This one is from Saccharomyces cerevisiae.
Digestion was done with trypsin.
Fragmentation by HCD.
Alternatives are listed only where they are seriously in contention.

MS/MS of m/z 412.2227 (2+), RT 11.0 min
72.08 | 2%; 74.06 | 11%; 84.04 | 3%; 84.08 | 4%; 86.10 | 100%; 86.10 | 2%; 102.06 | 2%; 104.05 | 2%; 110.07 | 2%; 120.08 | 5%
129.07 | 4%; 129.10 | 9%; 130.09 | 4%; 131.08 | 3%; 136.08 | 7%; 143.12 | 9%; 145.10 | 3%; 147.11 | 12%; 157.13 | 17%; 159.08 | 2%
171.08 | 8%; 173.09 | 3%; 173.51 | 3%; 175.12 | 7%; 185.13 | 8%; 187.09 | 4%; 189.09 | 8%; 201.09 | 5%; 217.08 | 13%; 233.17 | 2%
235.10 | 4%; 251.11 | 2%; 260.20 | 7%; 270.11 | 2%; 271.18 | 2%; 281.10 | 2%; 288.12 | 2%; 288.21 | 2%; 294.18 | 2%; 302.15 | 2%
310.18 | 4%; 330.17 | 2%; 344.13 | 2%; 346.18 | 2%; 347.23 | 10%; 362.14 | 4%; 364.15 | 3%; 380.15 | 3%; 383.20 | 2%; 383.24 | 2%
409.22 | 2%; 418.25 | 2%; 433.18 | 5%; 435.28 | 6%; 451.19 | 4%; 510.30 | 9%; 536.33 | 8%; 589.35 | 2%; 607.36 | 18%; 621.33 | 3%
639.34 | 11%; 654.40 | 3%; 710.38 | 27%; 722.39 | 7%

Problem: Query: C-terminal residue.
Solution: R, arginine.

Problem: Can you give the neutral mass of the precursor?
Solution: 822.431 Da = 2 × (m/z − 1.00728).

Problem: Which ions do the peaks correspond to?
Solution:
175.12,y1 +R
288.21,y2 +I
435.28,y3 +F
536.33,y4 +T
607.36,y5 +A
722.39,y6 +D
217.08,b2 +TD
288.12,b3 +A
271.18,y2-NH3
418.25,y3-NH3
589.35,y5-H2O
270.11,b3-H2O
74.06,a1
189.09,a2
145.10,internal-AT-CO
173.09,internal-AT
86.10,immonium L/I
120.08,immonium F

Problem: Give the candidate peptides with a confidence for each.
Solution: TDATFIR
Confidence: 99%
Further peaks fit a co-eluting peptide: IAEYSLK, 2+, precursor 412.24. Ions: y1 147.11, b2 185.13, y2 260.20, y3 347.23, y4 510.30, y5 639.34, y6 710.38